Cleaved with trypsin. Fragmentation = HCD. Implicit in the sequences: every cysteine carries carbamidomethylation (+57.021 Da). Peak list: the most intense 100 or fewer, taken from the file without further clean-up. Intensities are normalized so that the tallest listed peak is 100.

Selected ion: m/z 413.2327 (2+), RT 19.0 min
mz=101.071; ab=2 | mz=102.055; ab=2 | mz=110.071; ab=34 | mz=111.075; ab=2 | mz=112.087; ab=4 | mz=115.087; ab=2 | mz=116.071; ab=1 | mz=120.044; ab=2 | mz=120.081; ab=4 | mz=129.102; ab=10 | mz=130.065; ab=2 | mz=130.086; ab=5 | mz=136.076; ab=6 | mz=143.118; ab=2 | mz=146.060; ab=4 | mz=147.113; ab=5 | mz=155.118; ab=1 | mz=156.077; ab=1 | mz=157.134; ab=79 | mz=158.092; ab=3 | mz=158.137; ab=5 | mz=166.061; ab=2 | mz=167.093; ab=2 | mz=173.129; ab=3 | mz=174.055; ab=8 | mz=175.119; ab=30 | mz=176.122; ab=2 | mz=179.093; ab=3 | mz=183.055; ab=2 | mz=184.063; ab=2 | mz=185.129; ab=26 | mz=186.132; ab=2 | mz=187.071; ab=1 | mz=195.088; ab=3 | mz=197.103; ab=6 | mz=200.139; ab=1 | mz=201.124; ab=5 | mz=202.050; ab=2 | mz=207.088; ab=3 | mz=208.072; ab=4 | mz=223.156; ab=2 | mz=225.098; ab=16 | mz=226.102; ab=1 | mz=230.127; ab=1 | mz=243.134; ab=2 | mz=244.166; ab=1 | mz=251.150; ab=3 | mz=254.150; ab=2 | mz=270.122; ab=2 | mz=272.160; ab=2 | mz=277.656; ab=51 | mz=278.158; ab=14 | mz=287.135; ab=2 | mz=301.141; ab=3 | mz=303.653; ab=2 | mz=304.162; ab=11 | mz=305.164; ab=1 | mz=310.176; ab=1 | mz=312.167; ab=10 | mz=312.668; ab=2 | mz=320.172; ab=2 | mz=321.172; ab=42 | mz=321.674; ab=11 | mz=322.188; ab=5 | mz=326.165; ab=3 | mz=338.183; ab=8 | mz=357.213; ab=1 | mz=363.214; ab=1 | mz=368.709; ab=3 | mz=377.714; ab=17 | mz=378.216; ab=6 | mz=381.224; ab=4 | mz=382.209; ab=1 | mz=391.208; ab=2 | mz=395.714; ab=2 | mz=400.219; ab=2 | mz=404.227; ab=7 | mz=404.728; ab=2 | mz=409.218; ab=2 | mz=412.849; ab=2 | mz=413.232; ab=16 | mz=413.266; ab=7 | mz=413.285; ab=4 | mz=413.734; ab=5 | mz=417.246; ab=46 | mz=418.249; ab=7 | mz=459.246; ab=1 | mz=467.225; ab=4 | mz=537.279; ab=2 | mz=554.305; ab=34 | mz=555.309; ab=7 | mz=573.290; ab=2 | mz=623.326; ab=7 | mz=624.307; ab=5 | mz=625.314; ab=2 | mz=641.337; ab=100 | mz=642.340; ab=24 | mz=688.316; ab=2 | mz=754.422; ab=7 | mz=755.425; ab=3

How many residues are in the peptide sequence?
The peptide has 7 residues.

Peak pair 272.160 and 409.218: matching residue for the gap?
Gap 137.058: histidine (H), residue mass 137.059.

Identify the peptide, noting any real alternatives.
ALSHLER (confident)

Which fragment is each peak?
102.06 imm. E, 110.07 imm. H, 111.08 imm. H M+1, 112.09 imm. R-NH3, 157.13 a2, 158.09 y1-NH3, 158.14 a2 M+1, 173.13 LS-CO internal, 175.12 y1, 176.12 y1 M+1, 185.13 b2, 186.13 b2 M+1, 197.10 SH-CO internal, 201.12 LS internal, 207.09 SH-H2O internal, 223.16 HL-CO internal, 225.10 SH internal, 226.10 SH internal M+1, 243.13 LE internal, 244.17 a3, 251.15 HL internal, 254.15 b3-H2O, 272.16 b3, 277.66 y4^2, 278.16 y4^2 M+1, 287.14 y2-NH3, 304.16 y2, 305.16 y2 M+1, 312.17 y5-H2O^2, 312.67 y5-H2O^2 M+1, 320.17 LSH-H2O internal, 321.17 y5^2, 321.67 y5^2 M+1, 338.18 LSH internal, 368.71 y6-H2O^2, 377.71 y6^2, 378.22 y6^2 M+1, 381.22 a4, 391.21 b4-H2O, 400.22 y3-NH3, 404.23 prec-H2O^2, 404.73 prec-H2O^2 M+1, 409.22 b4, 413.23 prec^2, 413.73 prec^2 M+1, 417.25 y3, 418.25 y3 M+1, 467.23 SHLE internal, 537.28 y4-NH3, 554.31 y4, 555.31 y4 M+1, 623.33 y5-H2O, 624.31 y5-NH3, 625.31 y5-NH3 M+1, 641.34 y5, 642.34 y5 M+1, 754.42 y6, 755.43 y6 M+1

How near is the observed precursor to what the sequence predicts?
Referenced to the computed m/z of 413.2325, the error is +0.5 ppm.

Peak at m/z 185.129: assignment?
That peak, m/z 185.129, is b2: the first 2 residues (AL), charge 1+.